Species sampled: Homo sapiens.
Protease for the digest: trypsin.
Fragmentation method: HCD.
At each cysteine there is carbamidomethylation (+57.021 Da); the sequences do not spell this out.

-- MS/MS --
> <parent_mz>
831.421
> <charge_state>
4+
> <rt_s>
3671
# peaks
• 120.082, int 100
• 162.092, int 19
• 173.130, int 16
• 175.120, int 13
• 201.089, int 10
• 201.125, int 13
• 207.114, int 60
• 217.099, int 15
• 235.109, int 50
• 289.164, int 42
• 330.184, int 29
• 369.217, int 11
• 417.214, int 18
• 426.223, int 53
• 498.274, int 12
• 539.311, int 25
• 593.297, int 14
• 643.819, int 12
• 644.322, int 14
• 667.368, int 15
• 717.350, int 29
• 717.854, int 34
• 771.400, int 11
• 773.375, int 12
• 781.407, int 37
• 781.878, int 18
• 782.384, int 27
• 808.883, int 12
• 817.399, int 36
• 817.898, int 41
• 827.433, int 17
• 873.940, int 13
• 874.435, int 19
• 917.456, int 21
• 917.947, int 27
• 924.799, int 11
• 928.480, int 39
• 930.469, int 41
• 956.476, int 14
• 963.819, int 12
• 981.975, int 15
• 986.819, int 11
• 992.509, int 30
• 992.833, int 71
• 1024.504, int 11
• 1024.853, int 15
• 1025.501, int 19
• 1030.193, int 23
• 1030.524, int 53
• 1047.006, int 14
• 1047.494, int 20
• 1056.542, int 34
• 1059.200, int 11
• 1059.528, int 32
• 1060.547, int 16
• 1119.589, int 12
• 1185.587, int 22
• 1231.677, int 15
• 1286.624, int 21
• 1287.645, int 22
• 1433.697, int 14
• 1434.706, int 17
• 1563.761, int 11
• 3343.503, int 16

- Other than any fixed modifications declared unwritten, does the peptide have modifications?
  No, none to report.

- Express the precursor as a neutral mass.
  Mass (neutral) 3321.655 Da, computed as (m/z − 1.00728) × 4.

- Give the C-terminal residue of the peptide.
  The residue is arginine (R).

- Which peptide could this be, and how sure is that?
  * FSLSVPRTETIEESLAEFTEQFNQLHNR (99%)

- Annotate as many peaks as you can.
  y(1) 175.120
y(2) 289.164
y(3) 426.223
y(4) 539.311
y(5) 667.368
y(6) 781.407
y(7) 928.480
y(8) 1056.542
y(9) 1185.587
y(9) 2+ 593.297
y(10) 1286.624
y(10) 2+ 643.819
y(11) 1433.697
y(11) 2+ 717.350
y(12) 2+ 781.878
y(13) 2+ 817.399
y(14) 2+ 873.940
y(15) 2+ 917.456
y(16) 2+ 981.975
y(23) 3+ 930.469
y(26) 3+ 1030.193
y(27) 3+ 1059.200
b(2) 235.109
b(11) 1231.677
y(13)-NH3 2+ 808.883
b(2)-H2O 217.099
b(3)-H2O 330.184
b(4)-H2O 417.214
b(19)-H2O 2+ 1060.547
a(2) 207.114
internal SL-CO 173.130
internal AE 201.089
internal SL 201.125
F immonium 120.082
y(10) 2+ M+1 644.322
y(11) 2+ M+1 717.854
y(12) 2+ M+1 782.384
y(13) 2+ M+1 817.898
y(14) 2+ M+1 874.435
y(26) 3+ M+1 1030.524
y(27) 3+ M+1 1059.528
y(11) M+1 1434.706